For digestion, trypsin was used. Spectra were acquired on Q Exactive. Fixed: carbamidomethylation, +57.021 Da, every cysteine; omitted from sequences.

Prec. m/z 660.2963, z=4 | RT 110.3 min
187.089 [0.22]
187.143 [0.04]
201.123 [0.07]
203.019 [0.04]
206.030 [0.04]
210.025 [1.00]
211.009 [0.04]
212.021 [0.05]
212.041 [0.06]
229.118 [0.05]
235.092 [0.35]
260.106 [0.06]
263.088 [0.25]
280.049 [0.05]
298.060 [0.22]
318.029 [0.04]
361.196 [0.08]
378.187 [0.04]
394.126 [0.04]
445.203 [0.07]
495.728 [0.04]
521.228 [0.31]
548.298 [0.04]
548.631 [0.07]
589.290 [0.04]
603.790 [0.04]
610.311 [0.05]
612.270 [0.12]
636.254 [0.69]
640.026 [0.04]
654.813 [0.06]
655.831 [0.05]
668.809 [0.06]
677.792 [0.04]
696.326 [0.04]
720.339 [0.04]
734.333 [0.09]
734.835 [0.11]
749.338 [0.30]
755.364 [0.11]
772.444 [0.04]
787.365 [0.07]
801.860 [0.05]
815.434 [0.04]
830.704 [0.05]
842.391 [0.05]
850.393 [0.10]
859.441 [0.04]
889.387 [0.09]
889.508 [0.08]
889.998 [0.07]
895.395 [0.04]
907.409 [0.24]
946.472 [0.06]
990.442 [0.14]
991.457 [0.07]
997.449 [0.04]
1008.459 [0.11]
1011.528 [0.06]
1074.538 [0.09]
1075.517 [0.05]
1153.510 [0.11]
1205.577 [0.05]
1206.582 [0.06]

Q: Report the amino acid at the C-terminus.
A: Residue: arginine (R).

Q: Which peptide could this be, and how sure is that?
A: MMMQSGRKGTDIMYTGTLDCWR (99%)

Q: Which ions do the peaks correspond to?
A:
- y2, 361.196
- y3, 521.228
- y4, 636.254
- y5, 749.338
- y6, 850.393
- y7, 907.409
- y8, 1008.459
- b2, 263.088
- b3, 394.126
- b11 2+, 612.270
- b12 2+, 668.809
- b13 2+, 734.333
- y7-H2O, 889.387
- y7-H2O 2+, 445.203
- y9-H2O, 1153.510
- b9-NH3, 990.442
- a2, 235.092
- DI-CO internal, 201.123
- DI internal, 229.118
- MQ internal, 260.106
- b13 2+ 13C, 734.835

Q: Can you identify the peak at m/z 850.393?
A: mz=850.393; ion=y6; description=the last 6 residues (TLDCWR), charge 1+

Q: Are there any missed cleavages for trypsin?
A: missed=2; after R7 and K8.

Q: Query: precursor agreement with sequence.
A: Taking 660.2980 as the calculated m/z, the error equals -2.6 ppm.

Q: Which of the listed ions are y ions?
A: y2, y3, y4, y5, y6, y7 and y8.